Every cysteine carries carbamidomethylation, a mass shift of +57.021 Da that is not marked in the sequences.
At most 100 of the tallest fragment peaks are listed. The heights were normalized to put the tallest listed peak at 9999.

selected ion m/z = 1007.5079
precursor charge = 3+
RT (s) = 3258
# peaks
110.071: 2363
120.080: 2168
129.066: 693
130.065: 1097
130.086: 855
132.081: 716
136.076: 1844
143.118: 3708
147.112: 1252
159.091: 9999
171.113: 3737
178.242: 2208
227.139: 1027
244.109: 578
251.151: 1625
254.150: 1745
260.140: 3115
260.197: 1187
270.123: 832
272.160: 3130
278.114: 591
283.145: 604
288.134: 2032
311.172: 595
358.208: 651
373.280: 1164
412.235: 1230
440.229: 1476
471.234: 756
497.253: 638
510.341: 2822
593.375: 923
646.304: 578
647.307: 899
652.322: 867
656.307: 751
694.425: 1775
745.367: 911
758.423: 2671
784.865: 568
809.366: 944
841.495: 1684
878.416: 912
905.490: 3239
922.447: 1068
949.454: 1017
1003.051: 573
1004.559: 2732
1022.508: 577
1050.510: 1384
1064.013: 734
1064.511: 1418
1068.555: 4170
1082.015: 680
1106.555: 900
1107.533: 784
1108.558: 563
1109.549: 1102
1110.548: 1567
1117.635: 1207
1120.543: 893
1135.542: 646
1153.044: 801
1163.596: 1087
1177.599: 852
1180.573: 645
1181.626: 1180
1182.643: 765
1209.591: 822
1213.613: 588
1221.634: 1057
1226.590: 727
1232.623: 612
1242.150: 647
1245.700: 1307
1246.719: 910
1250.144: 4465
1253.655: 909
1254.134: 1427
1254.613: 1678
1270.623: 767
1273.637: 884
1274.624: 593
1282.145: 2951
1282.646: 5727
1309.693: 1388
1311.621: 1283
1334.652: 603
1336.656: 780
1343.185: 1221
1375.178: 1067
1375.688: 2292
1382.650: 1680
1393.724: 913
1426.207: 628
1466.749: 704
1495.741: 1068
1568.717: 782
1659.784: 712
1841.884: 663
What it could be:
  GLTWGGSFFRPEATGFGALYFTM(ox)HLLK, 0.99
Modifications: oxidation on M23
Chemical formula: C144H206N34O36S
Precursor mass error: -1.2 ppm
Intensity explained: 63%
Backbone bonds with an ion: 13 of 26
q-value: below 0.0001
Neutral mass: 3019.502 Da
Order not fixed by the main ion series: G1-L2, G5-R10, P11-F16, G17-A18, T22-M23
Fragment matches:
immonium W 159.091
y23^2+ isotope 1282.646
y23-CH4SO^2+ 1250.144
y8 1068.555
b2 171.113
a2 143.118
y7 905.490
b3 272.160
int(TW-CO) 260.140
y23^2+ 1282.145
y4 510.341
y8-CH4SO 1004.559
y6 758.423
immonium H 110.071
y24^2+ isotope 1375.688
immonium F 120.080
int(TW) 288.134
immonium Y 136.076
y6-CH4SO 694.425
b3-H2O 254.150
y7-CH4SO 841.495
int(HL) 251.151
b4-H2O 440.229
y11 1309.693
y11-CH4SO 1245.700
y1 147.112
y24-CH4SO^2+ 1343.185
y9-CH4SO 1117.635
y2 260.197
y9 1181.626
y3 373.280
b10 1109.549
y24^2+ 1375.178
y5-CH4SO 593.375
b14-H2O^2+ 745.367
y23-NH3^2+ 1273.637
y1-NH3 130.086
int(TW-H2O) 270.123
int(GA) 129.066
b5-H2O 497.253
int(WG) 244.109

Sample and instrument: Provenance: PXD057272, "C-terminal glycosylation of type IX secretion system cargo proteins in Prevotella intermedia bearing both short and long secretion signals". Sample organism: Prevotella intermedia ATCC 25611 = DSM 20706. Anaerobic culture 24 h; membrane, vesicle and culture fluid fractions; partial TFMS deglycosylation; SDS-PAGE into 12 gel segments, in-gel trypsin digestion; nanoLC-MS/MS on Orbitrap Fusion Lumos with FAIMS (-25/-45 V), HCD and targeted CID. Recorded for this sample: strain: ATCC 25611; medium: brain-heart infusion and tryptic soy broth with hemin, vitamin K and cysteine; time: 24 h growth. The protease here was trypsin. The mass spectrometer used for acquisition was Orbitrap Fusion Lumos.